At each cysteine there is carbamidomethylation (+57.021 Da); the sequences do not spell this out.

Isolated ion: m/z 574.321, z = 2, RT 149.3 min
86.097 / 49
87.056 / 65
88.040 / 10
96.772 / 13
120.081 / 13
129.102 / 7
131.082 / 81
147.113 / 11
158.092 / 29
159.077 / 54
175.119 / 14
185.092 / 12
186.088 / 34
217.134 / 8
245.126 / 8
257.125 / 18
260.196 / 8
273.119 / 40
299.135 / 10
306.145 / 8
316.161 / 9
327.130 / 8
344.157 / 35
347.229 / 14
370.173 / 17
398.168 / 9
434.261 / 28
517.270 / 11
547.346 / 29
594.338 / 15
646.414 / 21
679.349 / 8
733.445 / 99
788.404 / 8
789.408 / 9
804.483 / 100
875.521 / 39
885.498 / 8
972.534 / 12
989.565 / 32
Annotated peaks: 86.097 imm(L/I) | 87.056 imm(N) | 129.102 y1-H2O | 131.082 a2 | 147.113 y1 | 158.092 internal-AN-CO | 159.077 b2 | 186.088 internal-AN | 245.126 a3 | 257.125 internal-ANA | 260.196 y2 | 273.119 b3 | 316.161 a4 | 327.130 b4-NH3 | 344.157 b4 | 347.229 y3 | 398.168 b5-NH3 | 434.261 y4 | 547.346 y5 | 646.414 y6 | 733.445 y7 | 804.483 y8 | 875.521 y9 | 972.534 y10-NH3 | 989.565 y10
Candidates, best first:
1. SANAASVLSSLK	confident
Modified residues: none; Share of listed intensity explained: 84%; Bond coverage: 10 of 11; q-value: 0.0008; Neutral mass: 1146.627 Da; Order taken from the database: S1-A2

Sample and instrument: The peptides result from digestion with trypsin. Spectra were recorded on Q Exactive using HCD fragmentation.